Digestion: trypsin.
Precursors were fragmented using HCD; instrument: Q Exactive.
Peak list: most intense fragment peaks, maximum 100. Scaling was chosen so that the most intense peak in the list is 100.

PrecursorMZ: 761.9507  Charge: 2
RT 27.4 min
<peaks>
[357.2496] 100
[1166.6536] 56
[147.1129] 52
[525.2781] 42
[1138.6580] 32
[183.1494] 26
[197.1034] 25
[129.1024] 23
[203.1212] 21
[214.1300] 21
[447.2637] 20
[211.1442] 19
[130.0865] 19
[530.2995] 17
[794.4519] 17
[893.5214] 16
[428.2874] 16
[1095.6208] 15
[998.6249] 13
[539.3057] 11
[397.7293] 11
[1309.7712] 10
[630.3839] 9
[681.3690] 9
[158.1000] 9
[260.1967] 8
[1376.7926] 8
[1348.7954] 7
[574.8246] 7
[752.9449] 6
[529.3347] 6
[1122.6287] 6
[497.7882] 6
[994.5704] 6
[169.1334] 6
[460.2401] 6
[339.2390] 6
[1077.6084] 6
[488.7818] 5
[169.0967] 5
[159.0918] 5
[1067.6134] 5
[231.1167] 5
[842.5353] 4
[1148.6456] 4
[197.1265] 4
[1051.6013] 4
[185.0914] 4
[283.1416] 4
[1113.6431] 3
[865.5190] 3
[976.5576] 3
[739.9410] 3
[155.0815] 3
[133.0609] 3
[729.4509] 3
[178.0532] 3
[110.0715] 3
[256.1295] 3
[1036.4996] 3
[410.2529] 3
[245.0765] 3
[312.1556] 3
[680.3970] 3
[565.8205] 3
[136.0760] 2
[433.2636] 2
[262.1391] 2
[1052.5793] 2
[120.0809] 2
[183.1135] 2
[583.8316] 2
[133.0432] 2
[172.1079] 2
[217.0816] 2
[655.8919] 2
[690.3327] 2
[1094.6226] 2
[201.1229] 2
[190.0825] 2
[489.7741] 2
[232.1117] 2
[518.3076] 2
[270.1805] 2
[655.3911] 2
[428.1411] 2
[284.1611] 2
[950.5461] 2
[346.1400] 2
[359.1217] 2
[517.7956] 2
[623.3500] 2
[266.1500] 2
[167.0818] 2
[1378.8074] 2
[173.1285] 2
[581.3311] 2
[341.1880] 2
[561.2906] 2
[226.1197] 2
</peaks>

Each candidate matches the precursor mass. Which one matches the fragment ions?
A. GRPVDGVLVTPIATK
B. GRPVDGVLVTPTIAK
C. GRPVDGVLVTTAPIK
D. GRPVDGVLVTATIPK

Answer: C
Ion types: b and y; matched: 21 for A, 21 for B, 27 for C and 24 for D.

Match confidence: 99%
Peaks accounted for: [(129.10, "y1-H2O"), (130.09, "y1-NH3"), (147.11, "y1"), (169.10, "internal AP"), (169.13, "internal PV-CO"), (173.13, "internal VT-CO"), (183.11, "internal VT-H2O"), (183.15, "internal PI-CO"), (197.10, "b2-NH3"), (197.13, "internal PV"), (201.12, "internal VT"), (211.14, "internal PI"), (214.13, "b2"), (260.20, "y2"), (270.18, "internal GVL"), (312.16, "internal PVD"), (339.24, "y3-H2O"), (341.19, "b7^2+"), (357.25, "y3"), (397.73, "b8^2+"), (410.25, "b4"), (428.29, "y4"), (447.26, "b9^2+"), (488.78, "b10-H2O^2+"), (497.79, "b10^2+"), (525.28, "b5"), (529.33, "y5"), (539.31, "b11-H2O^2+"), (574.82, "b12-H2O^2+"), (581.33, "internal PVDGVL"), (583.83, "b12^2+"), (623.35, "b13-H2O^2+"), (630.38, "y6"), (655.39, "y13^2+"), (655.89, "y13^2+ isotope"), (681.37, "b7"), (729.45, "y7"), (752.94, "parent-H2O^2+"), (794.45, "b8"), (842.54, "y8"), (893.52, "b9"), (976.56, "b10-H2O"), (994.57, "b10"), (998.62, "y10"), (1077.61, "b11-H2O"), (1095.62, "b11"), (1113.64, "y11"), (1138.66, "a12"), (1148.65, "b12-H2O"), (1166.65, "b12"), (1309.77, "y13"), (1348.80, "a14"), (1376.79, "b14")]